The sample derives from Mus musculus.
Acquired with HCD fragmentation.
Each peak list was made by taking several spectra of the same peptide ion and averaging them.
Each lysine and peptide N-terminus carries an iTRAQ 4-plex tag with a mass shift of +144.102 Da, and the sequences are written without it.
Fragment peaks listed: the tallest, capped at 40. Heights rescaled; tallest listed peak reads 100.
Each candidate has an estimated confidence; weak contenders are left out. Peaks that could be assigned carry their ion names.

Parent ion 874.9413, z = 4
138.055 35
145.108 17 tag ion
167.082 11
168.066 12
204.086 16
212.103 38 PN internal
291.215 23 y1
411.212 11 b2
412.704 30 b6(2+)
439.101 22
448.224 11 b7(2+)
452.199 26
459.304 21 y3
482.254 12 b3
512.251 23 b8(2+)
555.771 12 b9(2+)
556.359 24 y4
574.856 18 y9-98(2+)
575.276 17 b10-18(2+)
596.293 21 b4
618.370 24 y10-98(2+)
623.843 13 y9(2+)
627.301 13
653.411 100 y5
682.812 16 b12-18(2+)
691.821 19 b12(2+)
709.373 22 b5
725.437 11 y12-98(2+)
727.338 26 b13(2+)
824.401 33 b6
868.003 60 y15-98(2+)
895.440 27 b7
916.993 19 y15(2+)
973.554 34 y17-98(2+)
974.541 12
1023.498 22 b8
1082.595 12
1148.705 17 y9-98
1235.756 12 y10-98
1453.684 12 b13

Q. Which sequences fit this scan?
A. EHANIDAQSGSQAPNPSTTISPGKS[Phospho]PPPAK
Est. probability: 99%